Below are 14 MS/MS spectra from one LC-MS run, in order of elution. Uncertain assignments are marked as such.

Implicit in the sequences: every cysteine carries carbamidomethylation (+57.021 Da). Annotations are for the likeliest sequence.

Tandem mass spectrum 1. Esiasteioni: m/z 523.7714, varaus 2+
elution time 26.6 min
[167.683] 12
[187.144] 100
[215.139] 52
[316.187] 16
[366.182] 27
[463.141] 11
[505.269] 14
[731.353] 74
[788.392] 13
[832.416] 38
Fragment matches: 187.144 a2, 731.353 y6, 215.139 b2, 832.416 y7, 366.182 y6++, 316.187 b3, 505.269 y4
Candidate: TLTPEEQTK [90%]
Chemical formula: C44H75N11O18
Bond coverage: 3 of 8
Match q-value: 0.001
Protein match: SEA domain-containing protein (BV898_15439, A0A9X6NCZ4)

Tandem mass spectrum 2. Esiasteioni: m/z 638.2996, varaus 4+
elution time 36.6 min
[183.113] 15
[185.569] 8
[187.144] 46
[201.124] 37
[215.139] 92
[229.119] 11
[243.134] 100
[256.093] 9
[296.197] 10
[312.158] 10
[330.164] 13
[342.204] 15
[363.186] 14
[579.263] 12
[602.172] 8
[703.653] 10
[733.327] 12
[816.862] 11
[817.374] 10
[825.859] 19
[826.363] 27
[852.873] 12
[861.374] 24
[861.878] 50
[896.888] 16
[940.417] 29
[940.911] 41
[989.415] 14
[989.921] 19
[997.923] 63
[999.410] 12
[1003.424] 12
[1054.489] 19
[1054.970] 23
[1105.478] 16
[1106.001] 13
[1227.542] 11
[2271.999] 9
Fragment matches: 243.134 b2, 215.139 a2, 997.923 y19++, 861.878 y16++ isotope, 940.911 y18++ isotope, 201.124 int(VT), 940.417 y18++, 826.363 y15++ isotope, 861.374 y16++, 989.921 y19-NH3++ isotope, 825.859 y15++, 896.888 y17++, 342.204 b3, 183.113 int(VT-H2O), 989.415 y19-NH3++, 363.186 y3, 330.164 int(EVT), 1003.424 y9, 852.873 y16-NH3++, 733.327 y13++, 579.263 y5, 1227.542 y11, 229.119 int(EV), 816.862 y15-H2O++, 817.374 y7, 312.158 int(EVT-H2O)
Candidate: IEVTLDSAAGQTHSHGETHSESEK [99%]
Chemical formula: C104H164N32O43
Bond coverage: 13 of 23
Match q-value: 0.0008
Protein match: CAHS4 (RvY_00868-1, A0A1D1UP25)

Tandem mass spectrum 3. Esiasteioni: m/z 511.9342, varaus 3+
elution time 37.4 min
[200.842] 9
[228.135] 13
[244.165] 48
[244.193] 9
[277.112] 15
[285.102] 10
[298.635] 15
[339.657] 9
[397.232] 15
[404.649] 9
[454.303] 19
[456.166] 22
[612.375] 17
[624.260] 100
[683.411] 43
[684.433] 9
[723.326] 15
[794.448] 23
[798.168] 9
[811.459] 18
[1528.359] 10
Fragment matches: 624.260 b7, 244.165 y2, 683.411 y7, 794.448 y8-NH3, 456.166 b5, 454.303 y4, 811.459 y8, 612.375 y6, 397.232 y8-H2O++, 723.326 b8, 277.112 b6++, 228.135 int(VQ), 285.102 b2
Candidate: M[Oxidation]HGGGPAVQAGTPLPK [99%]
Chemical formula: C66H108N20O20S
Bond coverage: 9 of 15
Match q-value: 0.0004
Protein match: C-1-tetrahydrofolate synthase, cytoplasmic (BV898_13040, A0A1W0WC16)

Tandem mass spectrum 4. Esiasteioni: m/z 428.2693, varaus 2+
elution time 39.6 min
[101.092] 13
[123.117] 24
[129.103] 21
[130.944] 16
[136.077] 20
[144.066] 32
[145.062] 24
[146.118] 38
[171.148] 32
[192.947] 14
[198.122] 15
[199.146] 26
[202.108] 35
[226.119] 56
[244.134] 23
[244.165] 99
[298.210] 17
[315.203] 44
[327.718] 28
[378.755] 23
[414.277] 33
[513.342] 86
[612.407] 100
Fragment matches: 612.407 y6, 244.165 y2, 513.342 y5, 226.119 b3-H2O, 315.203 y3, 414.277 y4, 171.148 int(VV-CO), 199.146 int(VV), 145.062 b2, 129.103 y1-H2O
Candidate: GSVVVVAPK [99%]
Chemical formula: C39H70N10O11
Bond coverage: 6 of 8
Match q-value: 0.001

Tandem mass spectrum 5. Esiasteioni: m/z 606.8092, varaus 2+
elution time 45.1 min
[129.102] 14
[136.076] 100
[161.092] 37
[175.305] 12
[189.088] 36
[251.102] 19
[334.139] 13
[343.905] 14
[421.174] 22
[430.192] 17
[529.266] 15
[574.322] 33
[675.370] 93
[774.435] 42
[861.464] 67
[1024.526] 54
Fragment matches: 136.076 Y immonium, 675.370 y7, 861.464 y9, 1024.526 y10, 774.435 y8, 161.092 a2, 189.088 b2, 574.322 y6, 421.174 b4-H2O, 251.102 int(SY), 129.102 y1-H2O, 334.139 b3-H2O
Candidate: TSYSVTGEAAVK [90%]
Chemical formula: C52H85N13O20
Bond coverage: 5 of 11
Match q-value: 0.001
Protein match: Maltase-glucoamylase 2 (BV898_14945, A0A9X6NC00)

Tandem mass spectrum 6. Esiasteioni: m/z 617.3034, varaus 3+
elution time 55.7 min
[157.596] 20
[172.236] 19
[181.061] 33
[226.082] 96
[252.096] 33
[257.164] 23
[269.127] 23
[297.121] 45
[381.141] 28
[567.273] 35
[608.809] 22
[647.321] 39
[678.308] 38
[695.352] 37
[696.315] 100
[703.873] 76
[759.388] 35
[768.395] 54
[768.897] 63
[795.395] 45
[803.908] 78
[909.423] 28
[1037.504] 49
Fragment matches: 696.315 y5, 226.082 b2-H2O, 803.908 y13++, 703.873 y11++, 768.897 y12++ isotope, 768.395 y12++, 1037.504 b9-H2O, 795.395 y6, 297.121 b3-H2O, 647.321 y10++, 678.308 y5-H2O, 695.352 b6-H2O, 567.273 y4, 759.388 y12-H2O++, 909.423 y7
Candidate: ENAEIRVENVEEYQK [99%]
Chemical formula: C78H124N22O30
Bond coverage: 8 of 14
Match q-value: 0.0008
Protein match: T-complex protein 1 subunit eta (BV898_12780, A0A1W0WCJ6)

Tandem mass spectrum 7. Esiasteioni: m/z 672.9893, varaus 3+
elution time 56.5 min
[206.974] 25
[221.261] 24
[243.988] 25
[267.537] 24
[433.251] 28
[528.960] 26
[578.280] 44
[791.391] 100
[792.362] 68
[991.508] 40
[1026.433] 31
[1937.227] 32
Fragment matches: 791.391 y7, 792.362 b7, 578.280 y5, 991.508 y9
Candidate: KEQGDAYYASLNVSDTQK [60%]

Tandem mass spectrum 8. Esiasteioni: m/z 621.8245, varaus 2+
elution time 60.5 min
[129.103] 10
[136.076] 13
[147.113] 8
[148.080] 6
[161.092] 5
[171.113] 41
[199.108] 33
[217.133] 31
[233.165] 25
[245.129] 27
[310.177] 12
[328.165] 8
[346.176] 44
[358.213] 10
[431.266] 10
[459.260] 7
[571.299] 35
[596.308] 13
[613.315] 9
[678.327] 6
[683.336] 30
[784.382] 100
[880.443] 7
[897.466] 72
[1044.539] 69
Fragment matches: 784.382 y7, 897.466 y8, 1044.539 y9, 346.176 b3, 171.113 a2, 571.299 y10++, 199.108 b2, 217.133 int(PF-CO), 683.336 y6, 245.129 int(PF), 136.076 Y immonium, 596.308 y5, 310.177 y2, 358.213 int(PFL), 129.103 y1-H2O, 431.266 a4, 613.315 precursor-NH3++, 328.165 b3-H2O, 147.113 y1, 459.260 b4, 880.443 y8-NH3
Candidate: TPFLTSGTQYK [99%]
Chemical formula: C57H87N13O18
Bond coverage: 8 of 10
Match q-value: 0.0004
Protein match: acetyl-CoA C-acyltransferase (BV898_11397, A0A1W0WGU0)

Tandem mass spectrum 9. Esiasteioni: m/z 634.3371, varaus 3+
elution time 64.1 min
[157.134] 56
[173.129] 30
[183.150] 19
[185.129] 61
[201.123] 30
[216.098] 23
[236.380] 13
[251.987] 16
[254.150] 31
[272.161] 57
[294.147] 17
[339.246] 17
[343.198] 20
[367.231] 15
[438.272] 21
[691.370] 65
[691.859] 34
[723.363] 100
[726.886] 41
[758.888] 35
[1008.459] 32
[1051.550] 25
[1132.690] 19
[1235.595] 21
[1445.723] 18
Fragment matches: 723.363 y13++, 691.370 y13-CH4SO++, 185.129 b2, 272.161 b3, 157.134 a2, 726.886 y14-CH4SO++, 758.888 y14++, 1008.459 y8, 254.150 b3-H2O, 201.123 int(SL), 173.129 int(SL-CO), 216.098 int(TN), 1235.595 y11, 438.272 b5-H2O, 343.198 int(ASLA), 1445.723 y13, 294.147 y2, 367.231 b4-H2O
Candidate: LASLAPLGVAHTNYQAM[Oxidation]K [90%]
Chemical formula: C84H137N23O25S
Bond coverage: 7 of 17
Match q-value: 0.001
Protein match: Cytochrome P450 2J6 (BV898_12468, A0A1W0WDH1)

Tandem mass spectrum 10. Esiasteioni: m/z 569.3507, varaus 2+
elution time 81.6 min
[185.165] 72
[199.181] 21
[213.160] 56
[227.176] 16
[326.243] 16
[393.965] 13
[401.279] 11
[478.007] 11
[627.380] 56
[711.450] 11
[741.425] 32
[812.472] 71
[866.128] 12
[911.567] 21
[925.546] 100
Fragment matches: 925.546 y8, 185.165 a2, 213.160 b2, 627.380 y5, 741.425 y6, 199.181 int(LL-CO), 227.176 int(LL), 326.243 b3
Candidate: LVIANPELLR [90%]
Chemical formula: C52H92N14O14
Bond coverage: 4 of 9
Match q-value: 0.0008
Protein match: Tropomodulin (BV898_01598, A0A1W0XAW3)

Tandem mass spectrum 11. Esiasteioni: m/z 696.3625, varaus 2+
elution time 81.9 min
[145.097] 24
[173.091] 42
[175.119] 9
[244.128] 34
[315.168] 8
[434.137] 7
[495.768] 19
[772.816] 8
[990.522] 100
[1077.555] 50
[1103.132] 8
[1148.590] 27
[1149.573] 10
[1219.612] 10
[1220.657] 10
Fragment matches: 990.522 y8, 1077.555 y9, 173.091 b2, 244.128 b3, 1148.590 y10, 145.097 a2, 495.768 y8++, 175.119 y1, 315.168 b4
Candidate: TAAASPSEFIELR [90%]
Chemical formula: C61H98N16O21
Bond coverage: 5 of 12
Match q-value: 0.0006
Protein match: Uncharacterized protein (BV898_10240, A0A1W0WKJ7)

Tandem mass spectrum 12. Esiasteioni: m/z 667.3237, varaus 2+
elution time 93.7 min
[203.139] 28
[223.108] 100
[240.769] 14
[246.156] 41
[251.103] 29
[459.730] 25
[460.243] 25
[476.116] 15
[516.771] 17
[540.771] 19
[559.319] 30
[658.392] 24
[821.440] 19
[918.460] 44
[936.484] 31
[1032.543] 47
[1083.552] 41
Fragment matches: 223.108 a2, 918.460 y8-H2O, 1083.552 y9, 246.156 y2, 936.484 y8, 559.319 y5, 251.103 b2, 459.730 y8-H2O++, 460.243 y4, 658.392 y6, 821.440 y7
Candidate: SYFDYVVVDAR [99%]
Chemical formula: C62H88N14O19
Bond coverage: 7 of 10
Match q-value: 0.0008
Protein match: Cytosolic purine 5'-nucleotidase (BV898_00059, A0A1W0XEM3)

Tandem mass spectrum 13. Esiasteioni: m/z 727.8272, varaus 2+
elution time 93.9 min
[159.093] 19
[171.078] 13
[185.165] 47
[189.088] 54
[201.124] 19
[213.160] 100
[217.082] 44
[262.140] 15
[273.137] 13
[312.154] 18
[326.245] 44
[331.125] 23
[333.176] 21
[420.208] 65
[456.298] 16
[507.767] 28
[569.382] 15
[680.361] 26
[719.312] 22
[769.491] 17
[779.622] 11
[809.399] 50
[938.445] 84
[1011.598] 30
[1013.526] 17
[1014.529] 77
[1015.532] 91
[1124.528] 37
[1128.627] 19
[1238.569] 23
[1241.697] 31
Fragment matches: 938.445 y8, 420.208 y4, 189.088 a2, 809.399 y7, 217.082 b2, 1124.528 y9, 680.361 y6, 331.125 b3, 1238.569 y10, 719.312 precursor-NH3++, 333.176 y3, 201.124 int(IS), 159.093 W immonium, 262.140 y2
Candidate: SENWEEFISADK [99%]
Chemical formula: C64H91N15O24
Bond coverage: 8 of 11
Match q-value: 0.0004
Protein match: Uncharacterized protein (BV898_01512, A0A1W0XAM0)

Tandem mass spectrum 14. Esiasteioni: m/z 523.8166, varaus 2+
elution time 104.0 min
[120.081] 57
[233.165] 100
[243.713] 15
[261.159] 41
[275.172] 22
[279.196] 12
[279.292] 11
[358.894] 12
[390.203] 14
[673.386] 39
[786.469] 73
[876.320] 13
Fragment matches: 233.165 a2, 786.469 b7, 120.081 F immonium, 261.159 b2, 673.386 b6
Candidate: IFLGELINK [75%]

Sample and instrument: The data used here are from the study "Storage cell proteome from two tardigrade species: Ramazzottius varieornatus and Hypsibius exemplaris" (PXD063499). Organisms in this study: Ramazzottius varieornatus and Hypsibius exemplaris. Sample conditions: material: storage cells; treatment: starved 48 h. Protease for the digest: trypsin. Instrument: Orbitrap Exploris 480, HCD.